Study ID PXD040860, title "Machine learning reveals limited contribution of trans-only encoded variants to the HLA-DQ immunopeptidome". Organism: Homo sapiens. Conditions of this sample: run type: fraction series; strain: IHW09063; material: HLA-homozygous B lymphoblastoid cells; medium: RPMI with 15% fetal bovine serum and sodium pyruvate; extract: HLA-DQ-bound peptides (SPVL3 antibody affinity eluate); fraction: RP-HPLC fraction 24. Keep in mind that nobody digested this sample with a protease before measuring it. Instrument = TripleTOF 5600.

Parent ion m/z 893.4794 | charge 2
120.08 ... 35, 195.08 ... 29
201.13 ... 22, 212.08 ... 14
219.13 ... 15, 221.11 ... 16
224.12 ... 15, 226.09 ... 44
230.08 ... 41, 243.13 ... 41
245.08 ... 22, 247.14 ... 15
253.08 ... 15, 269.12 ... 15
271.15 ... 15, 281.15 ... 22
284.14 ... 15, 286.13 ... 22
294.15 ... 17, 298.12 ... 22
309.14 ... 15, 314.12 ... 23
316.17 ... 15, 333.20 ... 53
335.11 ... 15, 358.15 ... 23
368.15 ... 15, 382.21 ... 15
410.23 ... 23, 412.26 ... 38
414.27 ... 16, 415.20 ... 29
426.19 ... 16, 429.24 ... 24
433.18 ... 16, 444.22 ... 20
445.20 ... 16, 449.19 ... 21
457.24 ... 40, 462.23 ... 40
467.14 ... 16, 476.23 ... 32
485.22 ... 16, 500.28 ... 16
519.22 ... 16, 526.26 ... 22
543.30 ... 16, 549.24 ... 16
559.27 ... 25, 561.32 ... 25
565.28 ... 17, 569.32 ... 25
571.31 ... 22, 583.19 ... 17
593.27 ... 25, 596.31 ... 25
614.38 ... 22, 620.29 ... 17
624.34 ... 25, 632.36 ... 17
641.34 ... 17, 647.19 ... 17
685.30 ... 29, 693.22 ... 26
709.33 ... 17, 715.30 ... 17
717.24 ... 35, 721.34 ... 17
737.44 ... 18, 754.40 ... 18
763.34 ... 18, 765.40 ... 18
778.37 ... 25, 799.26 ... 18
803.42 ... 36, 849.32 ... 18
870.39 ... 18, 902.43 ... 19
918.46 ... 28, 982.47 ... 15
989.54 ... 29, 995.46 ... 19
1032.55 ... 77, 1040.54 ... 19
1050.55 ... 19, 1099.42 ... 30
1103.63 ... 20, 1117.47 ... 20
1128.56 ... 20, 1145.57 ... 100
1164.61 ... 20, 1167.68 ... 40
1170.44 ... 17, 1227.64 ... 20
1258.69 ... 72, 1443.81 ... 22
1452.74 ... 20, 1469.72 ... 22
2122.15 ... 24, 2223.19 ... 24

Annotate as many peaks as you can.
y2-NH3 at 316.17, y2 at 333.20, internal NALI at 412.26, internal VEW at 415.20, a4 at 429.24, y3-H2O at 444.22, y3-NH3 at 445.20, b4 at 457.24, y3 at 462.23, y4-H2O at 543.30, y4 at 561.32, b6-NH3 at 624.34, b6 at 641.34, b7-NH3 at 737.44, y6 at 803.42, y7 at 918.46, y9-NH3 at 1128.56, y9 at 1145.57, y10 at 1258.69

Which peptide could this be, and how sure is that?
LTQNALINDELVEWK
ID confidence: very high

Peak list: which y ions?
y2, y3, y4, y6, y7, y9 and y10.

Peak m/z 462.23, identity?
For m/z 462.23, the assignment is y3: the last 3 residues (EWK), charge 1+.

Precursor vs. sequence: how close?
The calculated m/z is 893.4727, so the error is +7.5 ppm.

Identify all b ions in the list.
b4 and b6.